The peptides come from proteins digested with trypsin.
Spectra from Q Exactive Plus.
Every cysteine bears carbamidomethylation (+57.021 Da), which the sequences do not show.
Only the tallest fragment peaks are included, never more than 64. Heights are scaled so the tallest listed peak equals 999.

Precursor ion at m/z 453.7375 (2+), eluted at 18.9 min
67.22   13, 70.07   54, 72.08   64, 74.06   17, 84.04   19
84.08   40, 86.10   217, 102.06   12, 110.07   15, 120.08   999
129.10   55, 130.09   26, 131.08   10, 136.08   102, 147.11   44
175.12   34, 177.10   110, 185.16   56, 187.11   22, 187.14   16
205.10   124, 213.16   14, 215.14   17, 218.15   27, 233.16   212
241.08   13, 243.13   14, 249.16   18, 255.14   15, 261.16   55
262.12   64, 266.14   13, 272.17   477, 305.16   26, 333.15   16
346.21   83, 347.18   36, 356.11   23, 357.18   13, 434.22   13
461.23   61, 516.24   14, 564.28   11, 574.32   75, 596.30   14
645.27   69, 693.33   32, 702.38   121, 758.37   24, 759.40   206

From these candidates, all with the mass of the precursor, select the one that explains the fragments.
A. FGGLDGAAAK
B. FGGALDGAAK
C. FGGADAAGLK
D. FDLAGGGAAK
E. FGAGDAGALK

(B)
Matching the b and y ions to the spectrum gives 6 for A, 10 for B, 7 for C, 4 for D and 6 for E.

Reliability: confident, 99%
Fragment assignments:
ion	m/z
imm K-NH3	84.08
imm L/I	86.10
imm F	120.08
y(1)-H2O	129.10
y(1)-NH3	130.09
y(1)	147.11
a(2)	177.10
b(2)	205.10
y(2)	218.15
b(3)	262.12
b(4)	333.15
y(4)	346.21
internal GALD	357.18
y(5)	461.23
y(6)	574.32
y(8)	702.38
y(9)	759.40